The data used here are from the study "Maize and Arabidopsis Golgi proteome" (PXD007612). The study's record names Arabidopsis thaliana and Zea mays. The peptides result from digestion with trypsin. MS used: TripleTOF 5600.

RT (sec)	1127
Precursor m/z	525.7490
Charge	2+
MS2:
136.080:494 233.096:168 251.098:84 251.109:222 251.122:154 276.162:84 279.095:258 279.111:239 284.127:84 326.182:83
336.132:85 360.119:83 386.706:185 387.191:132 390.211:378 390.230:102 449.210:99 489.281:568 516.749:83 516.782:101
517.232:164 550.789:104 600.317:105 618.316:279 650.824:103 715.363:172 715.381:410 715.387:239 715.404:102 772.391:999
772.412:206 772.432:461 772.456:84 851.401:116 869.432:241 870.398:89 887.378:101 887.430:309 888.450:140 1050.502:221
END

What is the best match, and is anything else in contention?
{"YDGPEVNTR": "99%"}

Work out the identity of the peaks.
136.080 (a_1); 251.098 (a_2); 276.162 (y_2); 279.095 (b_2); 284.127 (internal-GPE); 336.132 (b_3); 386.706 (y_7^2); 390.211 (y_3); 489.281 (y_4); 516.749 (precursor-H2O^2); 517.232 (precursor-NH3^2); 600.317 (y_5-H2O); 618.316 (y_5); 715.381 (y_6); 772.391 (y_7); 869.432 (y_8-H2O); 870.398 (y_8-NH3); 887.430 (y_8); 1050.502 (precursor)